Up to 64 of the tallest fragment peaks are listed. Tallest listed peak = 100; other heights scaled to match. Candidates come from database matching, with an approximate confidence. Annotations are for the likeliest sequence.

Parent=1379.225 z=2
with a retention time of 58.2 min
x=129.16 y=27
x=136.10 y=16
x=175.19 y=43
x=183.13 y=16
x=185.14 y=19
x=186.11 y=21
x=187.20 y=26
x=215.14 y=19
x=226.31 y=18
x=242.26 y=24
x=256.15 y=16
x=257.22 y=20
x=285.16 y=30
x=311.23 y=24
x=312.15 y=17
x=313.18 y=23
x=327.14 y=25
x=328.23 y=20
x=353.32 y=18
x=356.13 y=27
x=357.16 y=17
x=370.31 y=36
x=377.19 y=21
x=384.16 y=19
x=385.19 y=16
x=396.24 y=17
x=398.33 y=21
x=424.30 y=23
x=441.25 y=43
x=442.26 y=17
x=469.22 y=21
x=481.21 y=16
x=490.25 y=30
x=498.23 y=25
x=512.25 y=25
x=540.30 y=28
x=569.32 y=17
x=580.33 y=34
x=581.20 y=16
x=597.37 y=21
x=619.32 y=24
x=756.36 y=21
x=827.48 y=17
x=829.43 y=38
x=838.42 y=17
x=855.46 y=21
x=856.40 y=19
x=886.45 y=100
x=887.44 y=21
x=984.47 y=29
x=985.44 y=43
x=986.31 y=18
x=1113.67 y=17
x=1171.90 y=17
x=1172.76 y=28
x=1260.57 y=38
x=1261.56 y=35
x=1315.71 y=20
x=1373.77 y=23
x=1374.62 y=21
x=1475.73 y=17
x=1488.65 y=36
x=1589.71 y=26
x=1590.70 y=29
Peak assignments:
  215.14 b2 +TL
  756.36 b7
  984.47 b9 +VE
  1260.57 b11 +FE
  1373.77 b12 +I
  1589.71 b14 +TN(deam)
  185.14 y2-H2O
  512.25 y5-NH3
  1113.67 b10-H2O
  187.20 a2
  827.48 a8
  838.42 b8-NH3 or y9-NH3
  855.46 y9 or b8
  1261.56 b11 M+1
  1374.62 b12 M+1
  1590.70 b14 M+1
Peptide candidates: {"TLAEGQRVEFEITN(deam)GAKGPSAANVIAL": "tentative", "TLAEGQRVEFEITNGAKGPSAAN(deam)VIAL": "doubtful"}
These differ only in where the modification sits.

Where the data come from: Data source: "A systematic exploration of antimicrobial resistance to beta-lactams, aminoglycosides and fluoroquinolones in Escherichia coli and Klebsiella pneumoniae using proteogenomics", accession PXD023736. Source organism: Escherichia coli. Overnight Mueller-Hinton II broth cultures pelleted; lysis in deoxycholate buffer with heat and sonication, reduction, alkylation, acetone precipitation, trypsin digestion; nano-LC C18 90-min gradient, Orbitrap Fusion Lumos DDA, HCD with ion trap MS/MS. Sample details: material: cell pellet; medium: Mueller-Hinton II broth; time: overnight culture. Peptides were generated by digestion with trypsin. Acquired on Orbitrap Fusion Lumos with HCD. Expect fragment mass errors of up to 0.5 m/z.